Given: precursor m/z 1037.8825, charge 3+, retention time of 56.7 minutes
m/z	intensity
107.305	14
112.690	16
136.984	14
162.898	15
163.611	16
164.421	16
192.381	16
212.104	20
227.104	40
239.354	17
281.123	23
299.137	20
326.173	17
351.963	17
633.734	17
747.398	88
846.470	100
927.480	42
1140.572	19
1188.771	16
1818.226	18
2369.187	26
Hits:
#1 (+304.21)-DQGAAVPNSFPEVIELNVGGQVYFTR (prob. 0.60)
Ions assigned:
- 927.48: y8
- 1140.57: y10
- 747.40: b5
- 846.47: b6
- 212.10: int. PN
- 227.10: int. PE
- 281.12: int. PNS-18
- 299.14: int. PNS
- 326.17: int. PEV

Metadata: Species sampled: Mus musculus. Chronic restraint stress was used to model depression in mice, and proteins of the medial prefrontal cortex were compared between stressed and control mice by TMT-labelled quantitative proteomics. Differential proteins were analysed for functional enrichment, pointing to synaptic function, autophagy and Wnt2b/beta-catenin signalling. Sample details: material: medial prefrontal cortex. Proteolysis: trypsin. The instrument in this experiment was Orbitrap Fusion Lumos.